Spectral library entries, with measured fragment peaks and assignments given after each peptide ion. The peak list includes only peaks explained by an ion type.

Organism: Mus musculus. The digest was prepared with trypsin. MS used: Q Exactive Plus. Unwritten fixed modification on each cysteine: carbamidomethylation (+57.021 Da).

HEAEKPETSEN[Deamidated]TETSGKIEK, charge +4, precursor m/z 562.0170
- 239.1142: I = 62 <a2>
- 249.0965: I = 16 <b2-H2O>
- 267.1078: I = 75 <b2>
- 331.1977: I = 29 <y6^2>
- 338.1440: I = 16 <b3>
- 381.7228: I = 32 <y7^2>
- 389.2398: I = 16 <y3>
- 437.2396: I = 24 <y8-H2O^2>
- 452.2001: I = 25 <b12^3>
- 467.1878: I = 26 <b4>
- 557.5164: I = 20 <precursor-H2O^4>
- 557.7687: I = 54 <precursor-NH3^4>
- 558.0146: I = 27 <precursor-NH3^4 iso1>
- 569.7553: I = 31 <b10^2>
- 574.3571: I = 35 <y5>
- 595.2829: I = 25 <b5>
- 618.2651: I = 28 <b11-H2O^2>
- 627.2645: I = 53 <b11^2>
- 661.3909: I = 82 <y6>
- 668.7883: I = 57 <b12-H2O^2>
- 677.7927: I = 40 <b12^2>
- 703.3474: I = 19 <y19^3>
- 762.4385: I = 100 <y7>
- 873.4655: I = 18 <y8-H2O>
- 891.4830: I = 36 <y8>
Chance of being right: 95%

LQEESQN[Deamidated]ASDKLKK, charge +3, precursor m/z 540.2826
- 129.1024: I = 100 <y1-H2O>
- 130.0864: I = 23 <y1-NH3>
- 147.1127: I = 46 <y1>
- 225.1233: I = 38 <b2-NH3>
- 242.1498: I = 54 <b2>
- 395.2446: I = 14 <y7^2>
- 452.7604: I = 17 <y8^2>
- 560.3037: I = 36 <y10^2>
- 615.8198: I = 11 <y11-H2O^2>
- 624.8268: I = 13 <y11^2>
- 680.3367: I = 28 <y12-H2O^2>
- 689.3549: I = 49 <y12^2>
- 718.4520: I = 23 <y6>
- 744.8665: I = 54 <y13-NH3^2>
- 789.4844: I = 34 <y7>
- 886.4943: I = 13 <y8-H2O>
- 904.5082: I = 50 <y8>
Chance of being right: 99%